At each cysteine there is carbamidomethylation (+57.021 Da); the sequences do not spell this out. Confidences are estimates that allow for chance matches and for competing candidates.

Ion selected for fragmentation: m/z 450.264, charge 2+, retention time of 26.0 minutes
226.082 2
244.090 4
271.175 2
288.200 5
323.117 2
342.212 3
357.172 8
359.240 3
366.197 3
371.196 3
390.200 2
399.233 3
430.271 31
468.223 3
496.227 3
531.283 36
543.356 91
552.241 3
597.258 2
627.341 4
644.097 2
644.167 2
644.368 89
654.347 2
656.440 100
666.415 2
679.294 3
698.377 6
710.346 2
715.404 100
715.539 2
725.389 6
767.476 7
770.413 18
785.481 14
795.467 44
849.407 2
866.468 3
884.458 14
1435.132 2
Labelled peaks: 226.082 b2-H2O, 244.090 b2, 342.212 y3-NH3, 357.172 b3, 359.240 y3, 430.271 y4, 543.356 y5, 656.440 y6, 767.476 y7-H2O, 785.481 y7
Rank 1: NELLALAR
Match confidence: probable, 85%
Lower-ranked matches: NELLAALR [outside chance, 15%]
The order of two neighbouring residues is in doubt.
Share of listed intensity explained: 41%
Bond coverage: 5 of 7
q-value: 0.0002
Source protein: Stress response protein ish1 (PDIGIT_LOCUS13214, A0A9W4USA5)
Location: 279-286
Taxon: Periconia digitata
Measured neutral mass: 898.513 Da

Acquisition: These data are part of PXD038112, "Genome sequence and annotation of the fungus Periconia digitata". The specimen is from Periconia digitata. Proteolysis was carried out with trypsin. Data acquired on timsTOF Pro.